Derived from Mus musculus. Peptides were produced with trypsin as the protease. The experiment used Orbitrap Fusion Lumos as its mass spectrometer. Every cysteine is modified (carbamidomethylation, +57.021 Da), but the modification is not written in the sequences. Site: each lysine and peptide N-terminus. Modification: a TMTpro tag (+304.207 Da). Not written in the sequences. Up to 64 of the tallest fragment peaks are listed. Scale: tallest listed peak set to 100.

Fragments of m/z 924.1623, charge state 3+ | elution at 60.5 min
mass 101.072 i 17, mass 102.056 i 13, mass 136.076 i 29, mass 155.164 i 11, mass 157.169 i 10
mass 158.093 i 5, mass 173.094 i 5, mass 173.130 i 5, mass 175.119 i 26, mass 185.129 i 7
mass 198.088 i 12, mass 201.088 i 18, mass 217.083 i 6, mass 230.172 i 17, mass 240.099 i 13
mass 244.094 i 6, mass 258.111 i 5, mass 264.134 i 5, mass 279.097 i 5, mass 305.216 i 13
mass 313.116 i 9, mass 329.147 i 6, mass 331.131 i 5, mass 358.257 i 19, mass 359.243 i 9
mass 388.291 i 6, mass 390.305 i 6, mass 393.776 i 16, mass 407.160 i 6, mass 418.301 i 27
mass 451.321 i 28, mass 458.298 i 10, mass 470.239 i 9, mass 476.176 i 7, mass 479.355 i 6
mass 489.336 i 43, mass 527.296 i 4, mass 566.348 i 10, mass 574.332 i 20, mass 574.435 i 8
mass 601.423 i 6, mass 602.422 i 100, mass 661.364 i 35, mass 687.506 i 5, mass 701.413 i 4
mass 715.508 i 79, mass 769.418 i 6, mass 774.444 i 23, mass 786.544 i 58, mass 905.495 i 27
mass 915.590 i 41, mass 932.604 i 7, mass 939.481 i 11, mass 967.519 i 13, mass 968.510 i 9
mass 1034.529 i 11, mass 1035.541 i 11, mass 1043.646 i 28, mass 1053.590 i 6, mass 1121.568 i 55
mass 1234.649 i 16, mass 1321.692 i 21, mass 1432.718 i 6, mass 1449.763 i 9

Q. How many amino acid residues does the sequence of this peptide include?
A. It has 22 residues.

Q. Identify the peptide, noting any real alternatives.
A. LAILAEQYDQSISEMLSSQALR
ID confidence: very high

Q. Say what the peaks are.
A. 175.119: y1+ | 359.243: y3+ | 574.332: y5+ | 661.364: y6+ | 774.444: y7+ | 905.495: y8+ | 1034.529: y9+ | 1121.568: y10+ | 1234.649: y11+ | 1321.692: y12+ | 418.301: b1+ | 489.336: b2+ | 602.422: b3+ | 715.508: b4+ | 786.544: b5+ | 915.590: b6+ | 1043.646: b7+ | 158.093: y1-NH3+ | 1432.718: y13-NH3+ | 390.305: a1+ | 687.506: a4+ | 173.094: AE-CO internal | 185.129: AI internal | 201.088: AE internal | 217.083: SE internal | 240.099: EQ-H2O internal | 244.094: DQ internal | 258.111: EQ internal | 279.097: YD internal | 329.147: AEQ internal | 407.160: QYD internal | 101.072: Imm-Q | 102.056: Imm-E | 136.076: Imm-Y | 305.216: cleaved tag | 1035.541: y9+ iso1

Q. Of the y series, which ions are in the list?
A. y1, y3, y5, y6, y7, y8, y9, y10, y11 and y12.

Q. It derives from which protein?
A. Isoform 2 of Serine/threonine-protein kinase TAO2 (Taok2, Q6ZQ29-2), residues 803 to 824 (shared; other genes: 1).

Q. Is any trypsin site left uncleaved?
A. No site was missed.

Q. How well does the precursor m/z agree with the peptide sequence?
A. Expected m/z 924.1587; deviation +3.9 ppm.